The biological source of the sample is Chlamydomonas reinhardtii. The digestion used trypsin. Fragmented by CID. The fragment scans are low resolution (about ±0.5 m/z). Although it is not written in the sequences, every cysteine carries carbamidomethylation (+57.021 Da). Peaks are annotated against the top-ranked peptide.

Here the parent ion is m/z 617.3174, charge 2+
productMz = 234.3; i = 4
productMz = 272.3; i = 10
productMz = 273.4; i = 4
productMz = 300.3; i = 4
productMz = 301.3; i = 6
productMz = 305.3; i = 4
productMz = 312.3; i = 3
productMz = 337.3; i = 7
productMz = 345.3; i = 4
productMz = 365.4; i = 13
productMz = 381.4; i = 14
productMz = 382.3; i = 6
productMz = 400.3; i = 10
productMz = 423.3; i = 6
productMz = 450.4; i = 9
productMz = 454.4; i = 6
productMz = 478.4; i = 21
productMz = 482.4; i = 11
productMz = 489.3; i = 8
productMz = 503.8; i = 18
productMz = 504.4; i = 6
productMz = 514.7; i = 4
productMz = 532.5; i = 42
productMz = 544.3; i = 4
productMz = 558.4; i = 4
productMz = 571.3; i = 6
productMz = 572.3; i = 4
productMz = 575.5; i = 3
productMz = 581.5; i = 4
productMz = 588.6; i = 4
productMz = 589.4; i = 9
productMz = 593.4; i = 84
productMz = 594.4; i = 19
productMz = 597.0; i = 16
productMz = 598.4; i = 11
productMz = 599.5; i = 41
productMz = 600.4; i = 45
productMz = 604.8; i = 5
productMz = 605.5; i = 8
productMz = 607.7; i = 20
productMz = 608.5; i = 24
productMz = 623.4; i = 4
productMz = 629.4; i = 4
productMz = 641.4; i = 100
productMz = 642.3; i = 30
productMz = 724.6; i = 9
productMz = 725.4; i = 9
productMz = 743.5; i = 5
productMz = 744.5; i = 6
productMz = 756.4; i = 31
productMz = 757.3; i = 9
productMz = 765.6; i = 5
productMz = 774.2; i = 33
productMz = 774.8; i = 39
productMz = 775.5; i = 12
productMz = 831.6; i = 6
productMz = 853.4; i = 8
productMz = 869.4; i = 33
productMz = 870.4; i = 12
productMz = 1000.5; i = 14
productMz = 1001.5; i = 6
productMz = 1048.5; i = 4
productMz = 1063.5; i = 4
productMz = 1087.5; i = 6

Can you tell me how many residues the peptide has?
11 residues long.

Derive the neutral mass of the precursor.
1232.620 Da, i.e. (m/z − 1.00728) × 2.

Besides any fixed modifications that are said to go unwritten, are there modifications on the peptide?
No modification to report.

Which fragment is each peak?
y2 234.3, y3 381.4, y4 544.3, y5 641.4, y6 756.4, y7 869.4, y8^2+ 503.8, y9 1063.5, y9^2+ 532.5, b4 365.4, b5 478.4, b6 593.4, b8 853.4, b9 1000.5, b10 1087.5, y5-H2O 623.4, b6-H2O 575.5, a4 337.3, a5 450.4, p-H2O^2+ 608.5, b6 isotope 594.4, y5 isotope 642.3, y6 isotope 757.3, y7 isotope 870.4, b9 isotope 1001.5

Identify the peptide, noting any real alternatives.
GLGHIDPYFSK [99%]

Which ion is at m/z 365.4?
m/z 365.4 is labelled b4, which refers to the first 4 residues (GLGH), charge 1+.

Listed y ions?
y2, y3, y4, y5, y6, y7, y8 and y9.

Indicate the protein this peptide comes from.
UDP-arabinopyranose mutase (EZY11, A2PZC2), residues 313 to 323.

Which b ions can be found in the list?
b4, b5, b6, b8, b9 and b10.